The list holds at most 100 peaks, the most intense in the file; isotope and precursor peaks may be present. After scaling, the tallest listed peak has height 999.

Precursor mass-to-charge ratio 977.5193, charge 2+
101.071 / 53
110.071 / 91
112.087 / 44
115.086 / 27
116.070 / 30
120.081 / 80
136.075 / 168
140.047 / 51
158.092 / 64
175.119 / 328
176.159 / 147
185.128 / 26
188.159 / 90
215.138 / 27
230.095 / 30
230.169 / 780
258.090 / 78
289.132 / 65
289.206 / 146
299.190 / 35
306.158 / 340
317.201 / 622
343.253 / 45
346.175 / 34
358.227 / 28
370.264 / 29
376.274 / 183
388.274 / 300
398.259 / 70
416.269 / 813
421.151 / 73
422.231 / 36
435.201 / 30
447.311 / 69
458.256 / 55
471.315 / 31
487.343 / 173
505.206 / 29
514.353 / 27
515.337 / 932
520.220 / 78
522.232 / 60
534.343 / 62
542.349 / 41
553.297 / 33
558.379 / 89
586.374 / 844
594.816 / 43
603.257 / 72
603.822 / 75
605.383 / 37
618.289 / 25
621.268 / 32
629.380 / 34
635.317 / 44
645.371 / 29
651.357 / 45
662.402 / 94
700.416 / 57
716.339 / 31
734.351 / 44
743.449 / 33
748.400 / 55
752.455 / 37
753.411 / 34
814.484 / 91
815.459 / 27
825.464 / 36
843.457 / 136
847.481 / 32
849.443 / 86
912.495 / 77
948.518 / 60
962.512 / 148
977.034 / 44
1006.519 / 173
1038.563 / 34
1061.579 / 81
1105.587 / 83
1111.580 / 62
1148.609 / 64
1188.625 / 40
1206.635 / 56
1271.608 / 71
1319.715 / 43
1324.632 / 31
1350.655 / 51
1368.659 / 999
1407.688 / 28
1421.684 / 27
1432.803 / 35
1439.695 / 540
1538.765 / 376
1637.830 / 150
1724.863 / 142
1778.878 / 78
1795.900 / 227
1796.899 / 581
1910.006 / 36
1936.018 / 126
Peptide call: (tmt)-SVVAPC(cam)YVTLLSEMR - 99%
Chemical formula: C83[13C]4H145N20[15N]O25S2
Monoisotopic mass: 1953.0266 Da
Precursor mass error: -1.3 ppm
Share of listed intensity explained: 71%
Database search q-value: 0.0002
Measured neutral mass: 1953.024 Da
Identified fragments:
175.119 → y1
306.158 → y2
435.201 → y3
522.232 → y4
635.317 → y5
748.400 → y6
849.443 → y7
948.518 → y8
1111.580 → y9
1271.608 → y10
1368.659 → y11
1439.695 → y12
1538.765 → y13
1637.830 → y14
317.201 → b1
416.269 → b2
515.337 → b3
586.374 → b4
843.457 → b6
1006.519 → b7
1105.587 → b8
1206.635 → b9
1319.715 → b10
1432.803 → b11
158.092 → y1-NH3
289.132 → y2-NH3
505.206 → y4-NH3
618.289 → y5-NH3
1350.655 → y11-H2O
1421.684 → y12-H2O
398.259 → b2-H2O
1188.625 → b9-H2O
289.206 → a1
388.274 → a2
487.343 → a3
558.379 → a4
815.459 → a6
215.138 → int TL
230.095 → int PC(cam)-CO
258.090 → int PC(cam)
421.151 → int PC(cam)Y
520.220 → int PC(cam)YV
621.268 → int PC(cam)YVT
734.351 → int PC(cam)YVTL
112.087 → R-NH3 immonium
136.075 → Y immonium
230.169 → tag ion

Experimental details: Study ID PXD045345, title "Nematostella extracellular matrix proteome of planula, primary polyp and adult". The sample analysed here came from Nematostella vectensis. Experimental condition: material: decellularized mesoglea (extracellular matrix). Digestion: trypsin. MS/MS acquired on Q Exactive.